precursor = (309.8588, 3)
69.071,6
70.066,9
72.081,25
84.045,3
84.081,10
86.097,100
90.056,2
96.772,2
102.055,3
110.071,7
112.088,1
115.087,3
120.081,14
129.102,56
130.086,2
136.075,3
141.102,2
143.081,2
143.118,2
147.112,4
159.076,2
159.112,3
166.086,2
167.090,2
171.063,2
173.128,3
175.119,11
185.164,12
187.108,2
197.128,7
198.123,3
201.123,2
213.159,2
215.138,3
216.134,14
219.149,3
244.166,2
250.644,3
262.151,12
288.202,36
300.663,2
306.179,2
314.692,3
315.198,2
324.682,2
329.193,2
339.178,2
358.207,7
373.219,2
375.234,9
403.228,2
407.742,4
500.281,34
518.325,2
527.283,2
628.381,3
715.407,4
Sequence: IVSKPDLR [99%]
Monoisotopic mass: 926.5549 Da
Precursor mass error: -0.4 ppm
Bond coverage: 7 of 7
Precursor neutral mass: 926.555 Da
Peptide ends: one end was not made by the enzyme
Order not fixed by the main ion series: none
Assignments: 70.066 -> P immonium; 72.081 -> V immonium; 84.081 -> K-NH3 immonium; 86.097 -> L/I immonium; 112.088 -> R-NH3 immonium; 159.112 -> internal VS-CO; 175.119 -> y(1)+; 185.164 -> a(2)+; 187.108 -> internal VS; 198.123 -> internal SK-H2O; 213.159 -> b(2)+; 216.134 -> internal SK; 250.644 -> y(4)++; 288.202 -> y(2)+; 306.179 -> y(5)-NH3++; 314.692 -> y(5)++; 358.207 -> y(6)++; 403.228 -> y(3)+; 407.742 -> y(7)++; 500.281 -> y(4)+; 628.381 -> y(5)+; 715.407 -> y(6)+

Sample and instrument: The sample: organism: Synechococcus; treatment: cyanophage infection. The proteins were cleaved with trypsin. Instrument: Q Exactive; fragmentation: HCD.